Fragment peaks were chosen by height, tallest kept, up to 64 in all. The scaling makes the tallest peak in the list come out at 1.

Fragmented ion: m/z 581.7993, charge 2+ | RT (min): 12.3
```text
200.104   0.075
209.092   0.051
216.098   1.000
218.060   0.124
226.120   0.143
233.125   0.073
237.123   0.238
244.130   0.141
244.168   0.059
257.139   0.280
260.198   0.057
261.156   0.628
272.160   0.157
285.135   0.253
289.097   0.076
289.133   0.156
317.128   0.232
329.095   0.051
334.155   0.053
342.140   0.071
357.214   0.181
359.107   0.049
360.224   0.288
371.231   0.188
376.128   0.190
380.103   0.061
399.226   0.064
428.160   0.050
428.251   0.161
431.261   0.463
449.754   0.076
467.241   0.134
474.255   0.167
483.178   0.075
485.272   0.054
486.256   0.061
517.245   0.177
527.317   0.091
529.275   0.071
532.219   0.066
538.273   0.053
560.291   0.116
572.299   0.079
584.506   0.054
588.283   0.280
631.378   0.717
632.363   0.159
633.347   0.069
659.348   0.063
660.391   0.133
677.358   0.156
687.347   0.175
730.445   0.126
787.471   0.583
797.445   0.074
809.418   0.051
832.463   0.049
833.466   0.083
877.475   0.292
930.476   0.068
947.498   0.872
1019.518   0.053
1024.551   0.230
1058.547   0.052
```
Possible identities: {"SQC[Carbamidomethyl]GVK[Lactyl]AVNK": "medium"}
Observed mass: 1161.584 Da
Fragment matches:
```text
200.104   0.075 [n/a]
209.092   0.051 [n/a]
216.098   1.000 [b2]
218.060   0.124 [int(C[Carbamidomethyl]G)]
226.120   0.143 [n/a]
233.125   0.073 [n/a]
237.123   0.238 [n/a]
244.130   0.141 [y2-17]
244.168   0.059 [int(K[Lactyl]A-28)]
257.139   0.280 [n/a]
260.198   0.057 [n/a]
261.156   0.628 [y2]
272.160   0.157 [int(K[Lactyl]A)]
285.135   0.253 [n/a]
289.097   0.076 [int(QC[Carbamidomethyl])]
289.133   0.156 [n/a]
317.128   0.232 [int(C[Carbamidomethyl]GV)]
329.095   0.051 [n/a]
334.155   0.053 [n/a]
342.140   0.071 [n/a]
357.214   0.181 [y6-17(2+)]
359.107   0.049 [b3-17]
360.224   0.288 [y3]
371.231   0.188 [int(VK[Lactyl]A)]
376.128   0.190 [b3]
380.103   0.061 [n/a]
399.226   0.064 [n/a]
428.160   0.050 [n/a]
428.251   0.161 [int(GVK[Lactyl]A)]
431.261   0.463 [y4]
449.754   0.076 [n/a]
467.241   0.134 [n/a]
474.255   0.167 [y8(2+)]
483.178   0.075 [n/a]
485.272   0.054 [int(K[Lactyl]AVN)]
486.256   0.061 [n/a]
517.245   0.177 [int(C[Carbamidomethyl]GVK[Lactyl])]
527.317   0.091 [n/a]
529.275   0.071 [n/a]
532.219   0.066 [b5]
538.273   0.053 [n/a]
560.291   0.116 [n/a]
572.299   0.079 [n/a]
584.506   0.054 [n/a]
588.283   0.280 [n/a]
631.378   0.717 [y5]
632.363   0.159 [n/a]
633.347   0.069 [n/a]
659.348   0.063 [n/a]
660.391   0.133 [n/a]
677.358   0.156 [n/a]
687.347   0.175 [n/a]
730.445   0.126 [y6]
787.471   0.583 [y7]
797.445   0.074 [n/a]
809.418   0.051 [n/a]
832.463   0.049 [n/a]
833.466   0.083 [n/a]
877.475   0.292 [n/a]
930.476   0.068 [y8-17]
947.498   0.872 [y8]
1019.518   0.053 [n/a]
1024.551   0.230 [n/a]
1058.547   0.052 [n/a]
```

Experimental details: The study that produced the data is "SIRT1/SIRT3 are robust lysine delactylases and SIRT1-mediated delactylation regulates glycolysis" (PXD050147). Biological source: Homo sapiens. Recorded for this sample: strain: HepG2; material: cells; health: hepatoblastoma; genotype: SIRT1 knockout; extract: lysine lactylation peptide enrichment (pan anti-Kla). Digestion was done with trypsin. Spectra were acquired by HCD fragmentation; the instrument was Q Exactive HF.